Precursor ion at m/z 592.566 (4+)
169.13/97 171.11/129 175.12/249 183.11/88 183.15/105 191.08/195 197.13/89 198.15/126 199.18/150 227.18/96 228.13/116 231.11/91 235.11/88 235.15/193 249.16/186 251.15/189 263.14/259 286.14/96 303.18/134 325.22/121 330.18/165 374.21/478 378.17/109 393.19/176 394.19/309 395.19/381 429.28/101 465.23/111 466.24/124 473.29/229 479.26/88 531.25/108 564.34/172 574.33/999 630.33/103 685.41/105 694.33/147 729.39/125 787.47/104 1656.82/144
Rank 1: GLGLVATVEC(cam)ARPEAAADLVAGAR [0.90]
PTMs: carbamidomethylation on C10
Molecular formula: C100H171N31O33S
Species: Streptomyces rimosus
Measured neutral mass: 2366.235 Da
Order not fixed by the main ion series: G1-L2, L4-V8, E9-L19, G22-A23
Peak annotations:
169.13/97 [unassigned] 171.11/129 [b(2)] 175.12/249 [y(1)] 183.11/88 [unassigned] 183.15/105 [unassigned] 191.08/195 [unassigned] 197.13/89 [unassigned] 198.15/126 [unassigned] 199.18/150 [unassigned] 227.18/96 [unassigned] 228.13/116 [b(3)] 231.11/91 [unassigned] 235.11/88 [unassigned] 235.15/193 [unassigned] 249.16/186 [unassigned] 251.15/189 [unassigned] 263.14/259 [unassigned] 286.14/96 [unassigned] 303.18/134 [y(3)] 325.22/121 [unassigned] 330.18/165 [unassigned] 374.21/478 [y(4)] 378.17/109 [unassigned] 393.19/176 [unassigned] 394.19/309 [unassigned] 395.19/381 [unassigned] 429.28/101 [unassigned] 465.23/111 [unassigned] 466.24/124 [unassigned] 473.29/229 [y(5)] 479.26/88 [unassigned] 531.25/108 [unassigned] 564.34/172 [unassigned] 574.33/999 [unassigned] 630.33/103 [unassigned] 685.41/105 [unassigned] 694.33/147 [unassigned] 729.39/125 [unassigned] 787.47/104 [unassigned] 1656.82/144 [y(16)]

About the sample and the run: The biological source of the sample is Streptomyces rimosus subsp. rimosus. Sample details: material: cells. Proteins were proteolysed with trypsin. The mass spectrometer used for acquisition was Q Exactive HF. These are deconvoluted peaks, so an ion of higher charge, the precursor included, can appear at its 1+ m/z.